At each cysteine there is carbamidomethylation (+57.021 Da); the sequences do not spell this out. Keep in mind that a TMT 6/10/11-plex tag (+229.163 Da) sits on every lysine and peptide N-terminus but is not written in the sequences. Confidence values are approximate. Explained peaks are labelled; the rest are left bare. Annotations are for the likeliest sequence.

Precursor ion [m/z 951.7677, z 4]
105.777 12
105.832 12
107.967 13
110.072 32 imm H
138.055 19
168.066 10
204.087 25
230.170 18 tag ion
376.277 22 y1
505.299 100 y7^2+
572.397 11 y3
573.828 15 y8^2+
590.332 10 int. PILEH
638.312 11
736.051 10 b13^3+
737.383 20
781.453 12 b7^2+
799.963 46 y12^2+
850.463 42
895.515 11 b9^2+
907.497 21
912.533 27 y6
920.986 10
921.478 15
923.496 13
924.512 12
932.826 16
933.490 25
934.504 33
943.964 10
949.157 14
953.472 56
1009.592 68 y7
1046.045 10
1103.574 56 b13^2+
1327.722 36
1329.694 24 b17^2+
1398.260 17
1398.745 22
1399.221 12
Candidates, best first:
  KKTEEEEVEGEDDPILEHPPENPVK (fairly confident)
Modifications: only the fixed ones
Molecular formula: C156[13C]16H275N35[15N]4O56
Calculated mass: 3803.0288 Da
Bond coverage: 8 of 24
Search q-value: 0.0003
Protein: Protein IMPACT (Impact, Q5GFD9)
Neutral mass: 3803.042 Da

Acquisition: The sample derives from Rattus norvegicus. Recorded for this sample: material: adenohypophysis; multiplexed conditions: negative control and GnRH (gonadorelin) treated. The digesting enzyme was trypsin. The measurements used Q Exactive HF as the mass spectrometer and HCD for fragmentation.